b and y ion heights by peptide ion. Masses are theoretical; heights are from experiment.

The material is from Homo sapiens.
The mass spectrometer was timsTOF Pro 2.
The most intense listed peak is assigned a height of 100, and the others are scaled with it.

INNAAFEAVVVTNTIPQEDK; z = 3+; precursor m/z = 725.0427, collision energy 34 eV
262.140	15	y2
342.177	22	b3
391.182	11	y3
413.214	15	b4
484.251	13	b5
519.241	16	y4
616.294	100	y5
622.330	25	y11++
631.320	20	b6
729.378	19	y6
760.362	11	b7
830.425	29	y7
831.400	12	b8
916.475	16	y17++
930.468	15	b9
944.468	11	y8
973.497	8	y18++
1029.536	26	b10
1030.518	17	y19++
1045.516	20	y9
1128.605	6	b11
1144.584	16	y10
1243.653	13	y11
1343.695	16	b13
1444.743	10	b14

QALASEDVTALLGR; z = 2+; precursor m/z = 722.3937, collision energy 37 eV
232.140	20	y2
313.187	51	b3
345.224	74	y3
384.224	50	b4
458.309	94	y4
471.256	41	b5
529.346	29	y5
630.393	98	y6
729.462	46	y7
814.394	53	b8
844.489	59	y8
915.442	37	b9
973.531	38	y9
1060.563	53	y10
1099.563	41	b11
1131.600	100	y11
1244.684	38	y12

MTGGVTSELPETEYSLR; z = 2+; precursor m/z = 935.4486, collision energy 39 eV
446.207	45	b5
667.341	100	y5
768.389	63	y6
876.413	82	b9
994.484	57	y8
1107.568	57	y9
1424.690	51	y12

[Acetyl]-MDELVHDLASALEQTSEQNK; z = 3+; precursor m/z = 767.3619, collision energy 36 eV
389.214	30	y3
418.128	35	b3
482.223	62	y8++
518.257	47	y4
531.212	46	b4
533.747	31	b9++
577.263	54	b10++
605.289	30	y5
630.280	52	b5
706.337	100	y6
834.395	6	y7
882.366	38	b7
963.438	30	y8
995.450	42	b8
1020.465	54	b18++
1066.487	32	b9
1076.522	31	y9
1077.486	6	b19++
1147.559	24	y10
1153.519	22	b10
1224.557	23	b11
1234.591	27	y11
1466.683	11	b13

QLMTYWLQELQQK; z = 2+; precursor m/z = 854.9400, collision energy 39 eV
242.150	100	b2
373.190	79	b3
516.314	42	y4
645.357	99	y5
773.415	34	y6
823.381	34	b6
886.499	29	y7
936.465	67	b7
1072.579	26	y8
1467.730	19	y11

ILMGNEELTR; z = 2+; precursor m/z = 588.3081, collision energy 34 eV
227.175	38	b2
389.251	17	y3
518.293	36	y4
647.336	40	y5
761.379	35	y6
818.400	72	y7
949.441	100	y8
1062.525	86	y9

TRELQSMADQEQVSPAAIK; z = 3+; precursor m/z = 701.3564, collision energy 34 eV
499.324	89	y5
500.283	76	b4
516.743	100	b9++
586.356	80	y6
628.341	84	b5
685.424	43	y7
715.373	70	b6
813.483	67	y8
846.414	82	b7
917.451	54	b8
942.525	31	y9
1032.478	60	b9
1070.584	29	y10
1160.536	76	b10
1256.648	45	y12
1417.638	29	b12